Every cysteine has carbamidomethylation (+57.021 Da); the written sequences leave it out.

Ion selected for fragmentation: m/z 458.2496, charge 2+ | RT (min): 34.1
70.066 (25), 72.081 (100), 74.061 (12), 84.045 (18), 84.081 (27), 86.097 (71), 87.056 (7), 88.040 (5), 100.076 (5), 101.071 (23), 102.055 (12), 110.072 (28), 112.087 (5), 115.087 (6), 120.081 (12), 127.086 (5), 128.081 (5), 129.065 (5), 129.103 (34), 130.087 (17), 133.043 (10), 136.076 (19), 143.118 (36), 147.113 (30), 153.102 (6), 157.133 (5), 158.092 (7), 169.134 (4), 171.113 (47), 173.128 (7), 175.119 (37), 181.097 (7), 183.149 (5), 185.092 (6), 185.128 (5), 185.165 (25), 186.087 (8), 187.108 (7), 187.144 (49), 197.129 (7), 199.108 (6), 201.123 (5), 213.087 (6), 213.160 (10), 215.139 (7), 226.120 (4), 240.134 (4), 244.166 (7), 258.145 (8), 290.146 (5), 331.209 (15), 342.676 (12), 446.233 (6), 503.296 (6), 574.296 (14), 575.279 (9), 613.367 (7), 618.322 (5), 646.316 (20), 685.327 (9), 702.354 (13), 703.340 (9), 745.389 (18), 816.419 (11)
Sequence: VAVAEDGVR
Confidence: 99%
Other possibilities: n/a
Mods: none | Matched intensity: 37% | Protein match: Phosphate carrier protein, mitochondrial (C14C10.1, Q17970) | Position in protein: 79-87 | Organism: Caenorhabditis elegans | Order taken from the database: G7-V8
Assignments:
70.066 25 ?
72.081 100 imm V
74.061 12 ?
84.045 18 imm E-H2O
84.081 27 ?
86.097 71 ?
87.056 7 ?
88.040 5 imm D
100.076 5 ?
101.071 23 ?
102.055 12 imm E
110.072 28 ?
112.087 5 imm R-NH3
115.087 6 ?
120.081 12 ?
127.086 5 ?
128.081 5 ?
129.065 5 ?
129.103 34 ?
130.087 17 ?
133.043 10 ?
136.076 19 ?
143.118 36 a2+
147.113 30 ?
153.102 6 b2-H2O+
157.133 5 ?
158.092 7 y1-NH3+
169.134 4 ?
171.113 47 b2+
173.128 7 ?
175.119 37 y1+
181.097 7 ?
183.149 5 ?
185.092 6 ?
185.128 5 ?
185.165 25 ?
186.087 8 ?
187.108 7 ?
187.144 49 ?
197.129 7 ?
199.108 6 ?
201.123 5 ?
213.087 6 ?
213.160 10 ?
215.139 7 ?
226.120 4 ?
240.134 4 ?
244.166 7 ?
258.145 8 ?
290.146 5 ?
331.209 15 y3+
342.676 12 ?
446.233 6 y4+
503.296 6 ?
574.296 14 ?
575.279 9 y5+
613.367 7 ?
618.322 5 ?
646.316 20 y6+
685.327 9 ?
702.354 13 ?
703.340 9 ?
745.389 18 y7+
816.419 11 y8+

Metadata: The study covers Caenorhabditis elegans and Homo sapiens. Peptides were generated by digestion with trypsin. Measured on Q Exactive HF (HCD).